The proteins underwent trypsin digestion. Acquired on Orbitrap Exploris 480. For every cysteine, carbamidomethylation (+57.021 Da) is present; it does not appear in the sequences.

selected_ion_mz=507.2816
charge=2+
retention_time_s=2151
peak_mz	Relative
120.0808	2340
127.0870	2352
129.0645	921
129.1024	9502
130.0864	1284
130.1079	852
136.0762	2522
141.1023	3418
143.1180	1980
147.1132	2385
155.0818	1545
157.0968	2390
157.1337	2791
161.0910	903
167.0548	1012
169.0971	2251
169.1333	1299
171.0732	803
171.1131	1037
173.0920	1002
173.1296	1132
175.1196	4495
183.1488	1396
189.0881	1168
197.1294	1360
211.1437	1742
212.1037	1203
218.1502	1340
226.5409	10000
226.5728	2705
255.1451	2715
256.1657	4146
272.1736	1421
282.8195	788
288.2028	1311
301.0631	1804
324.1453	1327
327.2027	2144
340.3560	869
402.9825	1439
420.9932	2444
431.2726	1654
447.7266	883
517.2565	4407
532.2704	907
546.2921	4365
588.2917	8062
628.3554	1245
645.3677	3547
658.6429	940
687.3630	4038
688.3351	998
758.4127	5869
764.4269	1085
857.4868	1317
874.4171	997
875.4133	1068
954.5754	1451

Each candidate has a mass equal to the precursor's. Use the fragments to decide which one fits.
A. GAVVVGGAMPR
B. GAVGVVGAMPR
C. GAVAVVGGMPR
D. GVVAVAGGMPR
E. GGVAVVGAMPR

Pick D, GVVAVAGGMPR. Ion types: b and y; matched: 6 for A, 3 for B, 4 for C, 8 for D and 2 for E.

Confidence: 99%
Peak assignments: 129.1024 = a2, 157.0968 = b2, 175.1196 = y1, 255.1451 = y2-NH3, 256.1657 = b3, 272.1736 = y2, 327.2027 = b4, 517.2565 = y5, 588.2917 = y6, 687.3630 = y7